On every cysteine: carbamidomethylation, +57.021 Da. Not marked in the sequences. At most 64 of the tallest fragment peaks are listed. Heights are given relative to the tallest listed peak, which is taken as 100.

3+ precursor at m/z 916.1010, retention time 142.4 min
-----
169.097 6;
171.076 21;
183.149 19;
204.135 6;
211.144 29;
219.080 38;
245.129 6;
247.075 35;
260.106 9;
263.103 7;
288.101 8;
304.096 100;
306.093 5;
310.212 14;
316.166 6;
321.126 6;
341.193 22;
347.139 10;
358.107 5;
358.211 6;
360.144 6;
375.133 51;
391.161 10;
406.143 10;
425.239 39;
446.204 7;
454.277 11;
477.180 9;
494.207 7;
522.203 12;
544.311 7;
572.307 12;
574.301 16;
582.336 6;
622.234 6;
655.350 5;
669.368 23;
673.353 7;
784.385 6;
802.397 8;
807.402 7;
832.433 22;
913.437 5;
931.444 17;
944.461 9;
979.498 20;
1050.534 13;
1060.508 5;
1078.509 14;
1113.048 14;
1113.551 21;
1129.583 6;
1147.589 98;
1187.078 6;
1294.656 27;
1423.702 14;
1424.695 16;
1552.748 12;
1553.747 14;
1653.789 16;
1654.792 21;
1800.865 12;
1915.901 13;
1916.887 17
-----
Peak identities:
304.096 → b3
1147.589 → y10
375.133 → b4
425.239 → int PLVD
219.080 → a2
247.075 → b2
211.144 → int PL
1294.656 → y11
669.368 → y6
832.433 → y7
341.193 → y3
1654.792 → y14 isotope
1113.551 → y19^2+ isotope
979.498 → y8
183.149 → int PL-CO
1424.695 → y12 isotope
1653.789 → y14
574.301 → y10^2+
310.212 → int PLV
1553.747 → y13 isotope
1423.702 → y12
1113.048 → y19^2+
1050.534 → y9
1915.901 → y16
1552.748 → y13
572.307 → int PLVDF
522.203 → b5
1800.865 → y15
454.277 → y4
347.139 → a4
260.106 → int MGA
494.207 → a5
263.103 → int DF
673.353 → int PLVDFT
358.211 → int FPL
169.097 → int PA
204.135 → y2
1129.583 → y10-H2O
316.166 → int AFP
245.129 → int FP
582.336 → y5
Proposed peptide: DMGAFPLVDFTEEFPAFYSQLHGK
Probability correct: 99%
Mods: none
Elemental formula: C129H180N28O37S
Calculated monoisotopic mass: 2745.2785 Da
Explained intensity: 81%
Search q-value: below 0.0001
Organism: Bdellovibrio bacteriovorus
Measured neutral mass: 2745.281 Da
Residues whose order the peaks leave open: D1-M2, P6-V8, G23-K24

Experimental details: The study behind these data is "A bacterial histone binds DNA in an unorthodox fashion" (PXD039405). Protease used: trypsin. Fragment ions were generated by HCD.